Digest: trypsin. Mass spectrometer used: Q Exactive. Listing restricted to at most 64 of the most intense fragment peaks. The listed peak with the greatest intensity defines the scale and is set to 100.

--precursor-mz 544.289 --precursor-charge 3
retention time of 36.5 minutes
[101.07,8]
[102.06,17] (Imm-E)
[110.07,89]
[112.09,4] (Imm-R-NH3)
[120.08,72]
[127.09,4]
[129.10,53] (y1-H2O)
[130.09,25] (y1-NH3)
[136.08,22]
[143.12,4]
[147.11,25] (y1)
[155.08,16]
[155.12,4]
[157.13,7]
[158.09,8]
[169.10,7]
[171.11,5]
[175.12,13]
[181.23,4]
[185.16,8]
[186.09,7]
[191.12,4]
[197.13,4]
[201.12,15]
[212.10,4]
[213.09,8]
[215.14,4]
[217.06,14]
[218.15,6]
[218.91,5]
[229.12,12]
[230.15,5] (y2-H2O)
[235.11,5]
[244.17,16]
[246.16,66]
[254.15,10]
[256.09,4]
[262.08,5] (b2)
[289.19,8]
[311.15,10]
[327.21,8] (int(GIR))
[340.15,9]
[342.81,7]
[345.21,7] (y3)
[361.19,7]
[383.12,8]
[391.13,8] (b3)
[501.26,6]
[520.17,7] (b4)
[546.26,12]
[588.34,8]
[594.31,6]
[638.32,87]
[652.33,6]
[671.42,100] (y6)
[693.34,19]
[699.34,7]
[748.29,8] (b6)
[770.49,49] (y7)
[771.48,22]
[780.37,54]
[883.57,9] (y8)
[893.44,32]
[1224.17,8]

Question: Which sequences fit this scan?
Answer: M(ox)NEEVEIVGIRPTK
Confidence: 0.99

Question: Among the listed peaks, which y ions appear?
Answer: y1, y3, y6, y7 and y8.

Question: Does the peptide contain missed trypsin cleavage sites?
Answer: Zero.